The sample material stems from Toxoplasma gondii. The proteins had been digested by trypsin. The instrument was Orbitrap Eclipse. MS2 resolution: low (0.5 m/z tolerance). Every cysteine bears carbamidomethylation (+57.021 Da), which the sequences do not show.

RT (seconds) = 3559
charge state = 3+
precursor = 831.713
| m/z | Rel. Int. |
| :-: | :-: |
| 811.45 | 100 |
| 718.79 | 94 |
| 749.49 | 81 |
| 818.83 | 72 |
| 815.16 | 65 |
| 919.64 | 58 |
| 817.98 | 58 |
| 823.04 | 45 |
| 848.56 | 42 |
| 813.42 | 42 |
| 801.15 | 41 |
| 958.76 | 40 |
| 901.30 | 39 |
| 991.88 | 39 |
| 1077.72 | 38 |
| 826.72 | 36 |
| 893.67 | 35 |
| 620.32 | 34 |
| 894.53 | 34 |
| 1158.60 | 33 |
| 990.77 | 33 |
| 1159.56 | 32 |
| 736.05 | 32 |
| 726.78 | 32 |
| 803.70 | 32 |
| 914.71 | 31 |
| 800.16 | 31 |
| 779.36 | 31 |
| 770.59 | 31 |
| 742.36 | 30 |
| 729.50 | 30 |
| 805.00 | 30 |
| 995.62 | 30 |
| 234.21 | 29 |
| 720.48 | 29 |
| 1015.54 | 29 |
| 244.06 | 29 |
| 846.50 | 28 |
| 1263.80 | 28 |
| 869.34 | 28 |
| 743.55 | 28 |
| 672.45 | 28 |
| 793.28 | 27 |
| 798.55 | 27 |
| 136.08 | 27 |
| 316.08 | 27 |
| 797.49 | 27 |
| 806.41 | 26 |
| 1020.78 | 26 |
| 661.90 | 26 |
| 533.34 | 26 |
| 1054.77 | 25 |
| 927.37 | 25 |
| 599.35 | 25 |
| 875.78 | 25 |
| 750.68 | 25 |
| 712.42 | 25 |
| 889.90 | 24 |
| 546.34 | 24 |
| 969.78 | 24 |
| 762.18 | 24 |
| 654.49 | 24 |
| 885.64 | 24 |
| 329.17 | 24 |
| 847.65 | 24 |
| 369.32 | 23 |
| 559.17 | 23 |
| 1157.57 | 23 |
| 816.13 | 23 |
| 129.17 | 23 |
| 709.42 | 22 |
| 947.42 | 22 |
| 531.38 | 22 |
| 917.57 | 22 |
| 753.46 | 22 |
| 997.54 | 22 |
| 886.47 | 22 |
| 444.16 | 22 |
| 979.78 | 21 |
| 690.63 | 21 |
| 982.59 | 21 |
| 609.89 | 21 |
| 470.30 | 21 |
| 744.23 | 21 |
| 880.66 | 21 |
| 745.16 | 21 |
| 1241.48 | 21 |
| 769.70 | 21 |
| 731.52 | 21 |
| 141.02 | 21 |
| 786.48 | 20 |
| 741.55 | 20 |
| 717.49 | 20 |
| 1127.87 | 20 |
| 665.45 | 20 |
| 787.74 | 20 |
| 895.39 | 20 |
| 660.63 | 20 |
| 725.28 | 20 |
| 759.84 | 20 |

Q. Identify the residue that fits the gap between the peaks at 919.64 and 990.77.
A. Difference 71.13, in line with alanine (A) (residue mass 71.04).

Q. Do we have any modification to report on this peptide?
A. None.

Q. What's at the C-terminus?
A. That is lysine (K).

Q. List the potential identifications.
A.
1. GEEGNEQAAESQDASAAVESLSVSK (0.99)

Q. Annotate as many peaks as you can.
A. 129.17 [y1-H2O]; 234.21 [y2]; 316.08 [b3]; 470.30 [b5-NH3]; 533.34 [y5]; 599.35 [b6-NH3]; 620.32 [y6]; 744.23 [b7]; 749.49 [y7]; 750.68 [y7 13C]; 848.56 [y8]; 869.34 [b9-NH3]; 875.78 [y18 2+]; 919.64 [y9]; 990.77 [y10]; 997.54 [b10-H2O]; 1015.54 [b10]; 1077.72 [y11]; 1263.80 [y13]

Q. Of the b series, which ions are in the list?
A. b3, b7 and b10.

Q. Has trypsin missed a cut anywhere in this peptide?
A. The peptide contains none.